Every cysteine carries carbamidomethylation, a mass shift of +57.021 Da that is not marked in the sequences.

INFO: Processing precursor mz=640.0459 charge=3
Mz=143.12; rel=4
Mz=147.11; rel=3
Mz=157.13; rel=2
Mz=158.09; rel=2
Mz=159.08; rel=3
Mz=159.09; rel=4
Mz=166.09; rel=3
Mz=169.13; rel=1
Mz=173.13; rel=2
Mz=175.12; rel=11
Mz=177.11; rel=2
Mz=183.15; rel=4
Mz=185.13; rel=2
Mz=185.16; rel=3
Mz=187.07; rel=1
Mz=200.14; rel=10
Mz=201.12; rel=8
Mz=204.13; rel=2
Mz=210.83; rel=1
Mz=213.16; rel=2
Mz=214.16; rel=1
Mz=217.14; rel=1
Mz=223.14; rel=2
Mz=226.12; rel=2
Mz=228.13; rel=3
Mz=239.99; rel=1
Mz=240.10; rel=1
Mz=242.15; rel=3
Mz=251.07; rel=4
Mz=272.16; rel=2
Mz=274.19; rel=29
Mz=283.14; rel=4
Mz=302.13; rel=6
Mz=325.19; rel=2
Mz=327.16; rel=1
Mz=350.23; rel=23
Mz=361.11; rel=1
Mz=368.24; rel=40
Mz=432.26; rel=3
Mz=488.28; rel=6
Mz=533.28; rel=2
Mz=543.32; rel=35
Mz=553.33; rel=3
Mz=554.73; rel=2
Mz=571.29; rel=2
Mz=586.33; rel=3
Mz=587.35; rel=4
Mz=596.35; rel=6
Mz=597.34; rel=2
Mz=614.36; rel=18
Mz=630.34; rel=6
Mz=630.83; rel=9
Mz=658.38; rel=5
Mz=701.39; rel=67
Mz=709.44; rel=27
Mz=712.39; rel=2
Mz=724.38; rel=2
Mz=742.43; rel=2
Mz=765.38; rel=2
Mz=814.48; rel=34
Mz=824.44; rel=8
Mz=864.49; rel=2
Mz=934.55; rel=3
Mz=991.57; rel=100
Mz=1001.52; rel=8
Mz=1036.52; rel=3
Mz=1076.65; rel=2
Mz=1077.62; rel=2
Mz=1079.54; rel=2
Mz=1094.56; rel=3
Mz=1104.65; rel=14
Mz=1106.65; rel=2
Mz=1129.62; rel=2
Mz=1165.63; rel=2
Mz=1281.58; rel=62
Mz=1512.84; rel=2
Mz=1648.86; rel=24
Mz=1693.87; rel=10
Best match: LSARPALPGAGLLSAPLSAR 0.99
Mods: none
Calculated monoisotopic mass: 1917.1160 Da
Cleavages seen: 12 of 19
Protein's organism: Homo sapiens
Observed mass: 1917.116 Da
Stretches of unproven order: L1-S2, R4-A6, P8-G9, P16-A19
Fragment ions: {"int AL-CO": 157.13, "y1-NH3": 158.09, "int SA": 159.08, "a2": 173.13, "y1": 175.12, "int AL": 185.13, "b2": 201.12, "int PGA": 226.12, "int AGL": 242.15, "b3": 272.16, "int PGAG": 283.14, "b9++": 432.26, "y5": 543.32, "b6": 596.35, "y6-NH3": 597.34, "y6": 614.36, "y7": 701.39, "b7": 709.44, "y8": 814.48, "b10": 934.55, "b11": 991.57, "a12": 1076.65, "b12": 1104.65}

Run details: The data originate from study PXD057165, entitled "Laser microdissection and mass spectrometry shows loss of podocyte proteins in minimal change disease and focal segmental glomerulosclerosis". The sample was sourced from Homo sapiens. Recorded for this sample: material: kidney glomeruli (laser-microdissected, FFPE biopsy); clinical group: membranous nephropathy. The digest was prepared with trypsin. Measured on Q Exactive.